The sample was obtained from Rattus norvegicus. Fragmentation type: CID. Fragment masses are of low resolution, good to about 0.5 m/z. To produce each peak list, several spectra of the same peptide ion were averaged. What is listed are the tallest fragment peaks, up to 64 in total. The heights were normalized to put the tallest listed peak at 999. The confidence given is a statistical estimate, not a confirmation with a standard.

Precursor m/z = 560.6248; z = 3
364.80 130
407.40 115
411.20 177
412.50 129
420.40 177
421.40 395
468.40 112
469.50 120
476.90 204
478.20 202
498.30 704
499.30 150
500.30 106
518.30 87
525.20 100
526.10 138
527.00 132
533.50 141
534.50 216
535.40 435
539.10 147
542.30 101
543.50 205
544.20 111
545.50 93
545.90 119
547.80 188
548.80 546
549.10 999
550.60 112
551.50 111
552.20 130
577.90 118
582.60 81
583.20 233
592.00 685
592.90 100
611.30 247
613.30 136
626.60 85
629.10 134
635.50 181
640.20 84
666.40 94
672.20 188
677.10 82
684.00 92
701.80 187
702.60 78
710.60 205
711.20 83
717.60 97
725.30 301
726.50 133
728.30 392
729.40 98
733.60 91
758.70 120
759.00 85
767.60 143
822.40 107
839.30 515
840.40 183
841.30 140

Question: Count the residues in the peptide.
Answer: The peptide has 14 residues.

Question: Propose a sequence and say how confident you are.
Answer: {"NKQELDINNISTYK": 0.99}

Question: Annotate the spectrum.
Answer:
mz,ion
498.30,y4
592.00,b10(2+)
839.30,y7
535.40,b9(2+)
421.40,b7(2+)
728.30,b6
725.30,y6
611.30,y5
476.90,y8(2+)
478.20,b8(2+)
840.40,y7 M+1
635.50,b11(2+)
420.40,y7(2+)
411.20,y3
499.30,y4 M+1
613.30,b5
364.80,b6(2+)
729.40,b6 M+1

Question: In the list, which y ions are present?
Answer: y3, y4, y5, y6, y7 and y8.